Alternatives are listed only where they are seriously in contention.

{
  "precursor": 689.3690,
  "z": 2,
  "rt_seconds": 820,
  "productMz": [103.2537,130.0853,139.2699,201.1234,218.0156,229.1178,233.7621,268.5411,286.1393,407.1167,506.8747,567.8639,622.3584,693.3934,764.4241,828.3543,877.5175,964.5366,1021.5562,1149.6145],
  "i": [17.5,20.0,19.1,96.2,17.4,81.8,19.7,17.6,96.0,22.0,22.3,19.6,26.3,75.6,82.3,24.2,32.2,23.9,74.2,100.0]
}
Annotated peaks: 622.36 (y6); 693.39 (y7 +A); 764.42 (y8 +A); 877.52 (y9 +I); 964.54 (y10 +S); 1021.56 (y11 +G); 1149.61 (y13 +GA); 229.12 (b2 +VE); 286.14 (b3 +G); 130.09 (y1-NH3); 201.12 (a2)
Top candidate: VEGAGSIAAATGFVK
Estimated confidence: 0.99
Other possibilities: none close
Bond coverage: 8 of 14
Protein: Alpha-synuclein (SNCA, P37840)
Observed mass: 1376.723 Da
Termini: one end was not made by the enzyme
Order not fixed by the main ion series: V1-E2, A10-K15

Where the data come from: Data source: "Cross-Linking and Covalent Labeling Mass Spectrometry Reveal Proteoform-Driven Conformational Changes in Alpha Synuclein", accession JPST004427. Material from Homo sapiens was analysed. The proteins had been digested by trypsin. Acquired with HCD fragmentation.